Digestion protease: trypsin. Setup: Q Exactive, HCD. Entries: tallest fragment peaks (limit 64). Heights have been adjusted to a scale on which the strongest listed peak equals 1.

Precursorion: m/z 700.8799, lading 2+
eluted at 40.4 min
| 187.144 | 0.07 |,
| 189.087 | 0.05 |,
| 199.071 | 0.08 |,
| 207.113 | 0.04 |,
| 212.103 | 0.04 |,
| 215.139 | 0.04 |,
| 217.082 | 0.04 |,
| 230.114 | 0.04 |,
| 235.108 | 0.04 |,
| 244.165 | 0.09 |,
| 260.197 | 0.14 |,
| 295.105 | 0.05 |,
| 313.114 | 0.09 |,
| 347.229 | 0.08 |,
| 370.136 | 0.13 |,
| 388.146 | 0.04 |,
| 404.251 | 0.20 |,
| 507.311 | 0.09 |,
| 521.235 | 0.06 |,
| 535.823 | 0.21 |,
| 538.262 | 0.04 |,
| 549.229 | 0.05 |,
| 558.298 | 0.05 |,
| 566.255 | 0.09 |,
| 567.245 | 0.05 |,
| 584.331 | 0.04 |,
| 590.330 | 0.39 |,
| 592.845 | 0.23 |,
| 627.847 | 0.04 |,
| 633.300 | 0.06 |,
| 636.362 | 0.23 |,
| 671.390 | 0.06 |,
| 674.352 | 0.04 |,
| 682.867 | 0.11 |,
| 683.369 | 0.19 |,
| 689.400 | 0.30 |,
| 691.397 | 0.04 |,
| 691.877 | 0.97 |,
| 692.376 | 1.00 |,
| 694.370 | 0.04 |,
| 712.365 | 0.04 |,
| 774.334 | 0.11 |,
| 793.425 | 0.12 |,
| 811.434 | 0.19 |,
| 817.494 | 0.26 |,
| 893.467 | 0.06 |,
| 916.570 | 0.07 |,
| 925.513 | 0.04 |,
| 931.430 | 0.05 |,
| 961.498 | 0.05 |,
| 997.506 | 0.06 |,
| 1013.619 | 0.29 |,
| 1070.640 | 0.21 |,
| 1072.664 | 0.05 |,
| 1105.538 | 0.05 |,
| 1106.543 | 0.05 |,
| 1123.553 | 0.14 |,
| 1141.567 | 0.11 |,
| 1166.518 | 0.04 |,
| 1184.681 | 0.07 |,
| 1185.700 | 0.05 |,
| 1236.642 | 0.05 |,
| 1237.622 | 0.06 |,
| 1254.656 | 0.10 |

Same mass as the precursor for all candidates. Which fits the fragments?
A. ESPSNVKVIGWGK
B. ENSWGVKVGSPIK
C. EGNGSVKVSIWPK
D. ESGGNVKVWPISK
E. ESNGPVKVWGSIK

The answer is E.

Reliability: high, 99%
Marked peaks: 189.087 (a2); 199.071 (b2-H2O); 217.082 (b2); 260.197 (y2); 313.114 (b3-H2O); 347.229 (y3); 370.136 (b4-H2O); 388.146 (b4); 404.251 (y4); 507.311 (y9++); 535.823 (y10++); 566.255 (b6-H2O); 567.245 (b6-NH3); 584.331 (y11-NH3++); 590.330 (y5); 592.845 (y11++); 627.847 (y12-NH3++); 636.362 (y12++); 671.390 (y6-H2O); 689.400 (y6); 691.877 (prec-H2O++); 692.376 (prec-NH3++); 712.365 (b7); 793.425 (b8-H2O); 811.434 (b8); 817.494 (y7); 916.570 (y8); 997.506 (b9); 1013.619 (y9); 1070.640 (y10); 1123.553 (b11-H2O); 1141.567 (b11); 1184.681 (y11); 1236.642 (b12-H2O); 1237.622 (b12-NH3); 1254.656 (b12)